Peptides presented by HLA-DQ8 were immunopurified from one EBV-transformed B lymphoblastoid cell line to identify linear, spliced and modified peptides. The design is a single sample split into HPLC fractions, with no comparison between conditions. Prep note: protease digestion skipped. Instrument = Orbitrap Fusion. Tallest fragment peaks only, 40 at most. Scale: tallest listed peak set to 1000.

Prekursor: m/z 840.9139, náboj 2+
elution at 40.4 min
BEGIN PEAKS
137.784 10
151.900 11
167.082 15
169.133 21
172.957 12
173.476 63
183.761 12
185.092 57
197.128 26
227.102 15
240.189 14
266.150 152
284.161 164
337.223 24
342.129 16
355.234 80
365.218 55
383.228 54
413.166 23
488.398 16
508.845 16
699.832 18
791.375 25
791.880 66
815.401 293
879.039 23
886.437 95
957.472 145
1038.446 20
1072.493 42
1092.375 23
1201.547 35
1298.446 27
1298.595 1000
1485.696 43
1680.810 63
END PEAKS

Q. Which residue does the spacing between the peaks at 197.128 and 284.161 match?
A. The gap amounts to 87.033; the matching residue is serine (S) at residue mass 87.032.

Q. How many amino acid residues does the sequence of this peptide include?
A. A total of 18 residues.

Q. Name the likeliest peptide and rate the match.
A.
1. VPSVPEDAAPASRDGGGV [99%]

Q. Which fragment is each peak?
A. internal-PS-H2O (167.082) | a2 (169.133) | internal-PS (185.092) | b2 (197.128) | internal-PE (227.102) | b3-H2O (266.150) | b3 (284.161) | internal-PED (342.129) | a4 (355.234) | b4-H2O (365.218) | b4 (383.228) | internal-PEDA (413.166) | y17(2+) (791.375) | y9 (815.401) | y10 (886.437) | y11 (957.472) | y12 (1072.493) | y13 (1201.547) | y14 (1298.595) | precursor (1680.810)

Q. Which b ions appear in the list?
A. b2, b3 and b4.

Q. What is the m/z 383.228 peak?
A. m/z 383.228 is identified as b4, representing the first 4 residues (VPSV), charge 1+.